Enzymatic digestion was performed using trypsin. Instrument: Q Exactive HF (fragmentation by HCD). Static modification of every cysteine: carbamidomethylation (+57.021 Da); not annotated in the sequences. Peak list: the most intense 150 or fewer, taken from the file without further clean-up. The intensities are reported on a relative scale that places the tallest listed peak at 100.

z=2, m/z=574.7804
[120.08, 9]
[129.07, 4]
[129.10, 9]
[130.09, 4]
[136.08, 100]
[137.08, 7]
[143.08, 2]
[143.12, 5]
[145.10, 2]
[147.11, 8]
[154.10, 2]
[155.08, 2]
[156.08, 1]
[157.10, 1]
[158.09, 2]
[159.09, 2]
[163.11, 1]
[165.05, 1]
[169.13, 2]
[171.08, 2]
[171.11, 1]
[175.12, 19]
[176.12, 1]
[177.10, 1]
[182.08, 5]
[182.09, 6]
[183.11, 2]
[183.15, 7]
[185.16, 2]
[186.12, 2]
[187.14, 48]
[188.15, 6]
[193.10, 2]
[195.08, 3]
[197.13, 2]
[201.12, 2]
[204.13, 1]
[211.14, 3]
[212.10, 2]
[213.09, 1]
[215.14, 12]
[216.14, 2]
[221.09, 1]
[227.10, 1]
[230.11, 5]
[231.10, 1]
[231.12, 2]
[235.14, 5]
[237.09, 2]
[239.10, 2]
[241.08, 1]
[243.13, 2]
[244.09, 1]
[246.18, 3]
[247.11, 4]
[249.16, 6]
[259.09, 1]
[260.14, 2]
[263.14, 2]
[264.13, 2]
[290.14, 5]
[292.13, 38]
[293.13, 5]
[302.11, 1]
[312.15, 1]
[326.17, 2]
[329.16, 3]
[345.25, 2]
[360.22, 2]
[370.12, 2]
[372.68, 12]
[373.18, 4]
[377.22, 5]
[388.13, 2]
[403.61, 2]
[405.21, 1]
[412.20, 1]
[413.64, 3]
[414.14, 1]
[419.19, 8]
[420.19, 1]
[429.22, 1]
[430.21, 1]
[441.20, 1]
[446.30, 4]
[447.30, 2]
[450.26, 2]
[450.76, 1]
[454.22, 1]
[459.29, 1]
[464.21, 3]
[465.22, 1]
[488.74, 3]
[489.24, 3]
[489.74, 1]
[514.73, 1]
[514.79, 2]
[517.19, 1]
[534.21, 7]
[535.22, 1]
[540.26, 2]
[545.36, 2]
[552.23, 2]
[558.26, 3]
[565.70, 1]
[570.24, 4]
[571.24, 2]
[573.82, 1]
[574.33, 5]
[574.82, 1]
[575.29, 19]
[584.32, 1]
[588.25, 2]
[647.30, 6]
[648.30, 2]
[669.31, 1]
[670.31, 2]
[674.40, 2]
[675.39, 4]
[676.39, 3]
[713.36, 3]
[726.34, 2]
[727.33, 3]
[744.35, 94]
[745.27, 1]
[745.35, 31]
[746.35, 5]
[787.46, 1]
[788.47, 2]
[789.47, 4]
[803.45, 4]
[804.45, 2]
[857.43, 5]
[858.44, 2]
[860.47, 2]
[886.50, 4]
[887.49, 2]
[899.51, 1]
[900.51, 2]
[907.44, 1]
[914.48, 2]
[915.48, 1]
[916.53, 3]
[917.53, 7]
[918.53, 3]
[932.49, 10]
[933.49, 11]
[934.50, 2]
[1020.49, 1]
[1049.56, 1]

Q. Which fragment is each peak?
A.
175.12 → y1 +R
290.14 → y2 +D
419.19 → y3 +E
534.21 → y4 +D
647.30 → y5 +I
744.35 → y6 +P
372.68 → y6^2
857.43 → y7 +I
429.22 → y7^2
1020.49 → y8 +Y
129.07 → b2 +AG
292.13 → b3 +Y
405.21 → b4 +I
158.09 → y1-NH3
517.19 → y4-NH3
726.34 → y6-H2O
727.33 → y6-NH3
264.13 → a3
377.22 → a4
183.15 → IP-CO internal
193.10 → GY-CO internal
211.14 → IP internal
221.09 → GY internal
326.17 → PID internal
570.24 → PIDED internal
136.08 → Imm-Y
137.08 → Imm-Y 13C
176.12 → y1 13C
293.13 → b3 13C
373.18 → y6^2 13C
420.19 → y3 13C
535.22 → y4 13C
571.24 → PIDED internal 13C
648.30 → y5 13C
745.35 → y6 13C
746.35 → y6 13C2
858.44 → y7 13C

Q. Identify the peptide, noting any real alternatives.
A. AGYIPIDEDR
Certainty: 99%
Other contenders: none
Another precursor seems to contribute: TLEEEVTVVK/2 at m/z 573.81, with y1 147.11, b2 215.14, y2 246.18, y3 345.25, y4 446.30, y5 545.36, y7 803.45, y8 932.49